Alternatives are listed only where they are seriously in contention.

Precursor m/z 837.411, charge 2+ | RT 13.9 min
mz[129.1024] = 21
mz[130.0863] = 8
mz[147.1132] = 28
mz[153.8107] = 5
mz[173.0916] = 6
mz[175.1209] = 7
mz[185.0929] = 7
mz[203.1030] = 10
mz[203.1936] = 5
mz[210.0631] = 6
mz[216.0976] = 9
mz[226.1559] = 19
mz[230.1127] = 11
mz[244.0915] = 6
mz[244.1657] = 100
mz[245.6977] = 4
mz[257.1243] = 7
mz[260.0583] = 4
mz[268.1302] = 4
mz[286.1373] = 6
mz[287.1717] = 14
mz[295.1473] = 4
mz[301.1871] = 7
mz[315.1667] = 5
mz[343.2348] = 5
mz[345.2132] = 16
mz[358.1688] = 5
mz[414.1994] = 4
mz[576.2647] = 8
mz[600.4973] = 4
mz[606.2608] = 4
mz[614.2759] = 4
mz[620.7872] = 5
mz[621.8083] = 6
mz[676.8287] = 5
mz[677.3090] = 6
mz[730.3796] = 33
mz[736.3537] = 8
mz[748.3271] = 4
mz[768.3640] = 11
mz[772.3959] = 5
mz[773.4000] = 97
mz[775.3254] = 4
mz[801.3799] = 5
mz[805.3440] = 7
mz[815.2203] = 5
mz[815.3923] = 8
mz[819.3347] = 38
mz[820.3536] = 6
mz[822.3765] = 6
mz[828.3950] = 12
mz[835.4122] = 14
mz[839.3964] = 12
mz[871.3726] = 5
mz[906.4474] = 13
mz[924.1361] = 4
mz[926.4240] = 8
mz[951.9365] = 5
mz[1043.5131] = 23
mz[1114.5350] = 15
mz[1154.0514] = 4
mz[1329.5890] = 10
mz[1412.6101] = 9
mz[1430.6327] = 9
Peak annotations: 147.1132 y1 +K | 244.1657 y2 +P | 345.2132 y3 +T | 835.4122 y9 | 906.4474 y10 +A | 1043.5131 y11 +H | 1114.5350 y12 +A | 621.8083 y13^2 +Q | 736.3537 y15^2 +TQ | 203.1030 b2 +TT | 768.3640 b7 | 839.3964 b8 +A | 926.4240 b9 +S | 1329.5890 b14 | 1430.6327 b15 +T | 129.1024 y1-H2O | 130.0863 y1-NH3 | 226.1559 y2-H2O | 730.3796 y8-H2O | 676.8287 y14-H2O^2 | 185.0929 b2-H2O | 286.1373 b3-H2O | 414.1994 b4-H2O | 614.2759 b6-NH3 | 822.3765 b8-NH3 | 620.7872 b13-H2O^2 | 828.3950 precursor-H2O^2 | 173.0916 internal AT | 230.1127 internal TQ | 257.1243 internal QQ | 358.1688 internal TQQ
Candidate peptides:
#1 TTTQQAHASSSSAATPK (very high)
PTMs: none
Calculated monoisotopic mass: 1672.8016 Da
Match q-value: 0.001
Organism: Caenorhabditis elegans
Residues whose order the peaks leave open: T3-Q4, S10-A14

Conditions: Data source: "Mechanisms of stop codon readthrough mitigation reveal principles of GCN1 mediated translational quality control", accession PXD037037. Species listed for the study: Caenorhabditis elegans and Homo sapiens. enzyme=trypsin. MS instrument: Q Exactive HF | fragmentation: HCD.